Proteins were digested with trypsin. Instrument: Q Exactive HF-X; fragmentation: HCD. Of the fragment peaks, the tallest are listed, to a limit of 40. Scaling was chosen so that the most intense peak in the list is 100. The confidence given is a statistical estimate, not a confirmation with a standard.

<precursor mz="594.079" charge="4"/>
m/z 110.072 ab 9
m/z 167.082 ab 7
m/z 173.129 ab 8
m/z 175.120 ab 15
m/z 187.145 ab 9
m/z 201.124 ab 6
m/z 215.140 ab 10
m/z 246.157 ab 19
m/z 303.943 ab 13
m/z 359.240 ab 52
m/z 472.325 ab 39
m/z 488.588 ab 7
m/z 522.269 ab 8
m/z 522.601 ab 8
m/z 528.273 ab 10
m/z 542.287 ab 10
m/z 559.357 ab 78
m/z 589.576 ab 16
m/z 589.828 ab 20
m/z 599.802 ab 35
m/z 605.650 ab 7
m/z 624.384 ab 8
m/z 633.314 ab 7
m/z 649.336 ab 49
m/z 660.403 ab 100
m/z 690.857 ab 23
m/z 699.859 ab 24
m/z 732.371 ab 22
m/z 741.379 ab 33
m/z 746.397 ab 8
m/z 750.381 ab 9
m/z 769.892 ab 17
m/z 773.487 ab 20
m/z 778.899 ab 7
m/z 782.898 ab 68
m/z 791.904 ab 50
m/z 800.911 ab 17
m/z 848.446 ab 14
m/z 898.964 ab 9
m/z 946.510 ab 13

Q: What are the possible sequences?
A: RYQAGGLTVHDVTTTLTSLLAR
Est. probability: 0.99

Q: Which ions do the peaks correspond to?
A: 110.072 [H immonium] | 173.129 [internal TV-CO] | 175.120 [y1+] | 187.145 [internal LT-CO] | 201.124 [internal TV] | 215.140 [internal LT] | 246.157 [y2+] | 359.240 [y3+] | 472.325 [y4+] | 542.287 [b10++] | 559.357 [y5+] | 589.576 [precursor-H2O++++] | 589.828 [precursor-NH3++++] | 599.802 [b11++] | 605.650 [b17+++] | 633.314 [b6+] | 649.336 [b12++] | 660.403 [y6+] | 690.857 [b13-H2O++] | 699.859 [b13++] | 741.379 [b14-H2O++] | 746.397 [b7+] | 750.381 [b14++] | 773.487 [y7+] | 791.904 [b15-H2O++] | 800.911 [b15++] | 848.446 [b16-H2O++] | 898.964 [b17-H2O++] | 946.510 [b9+]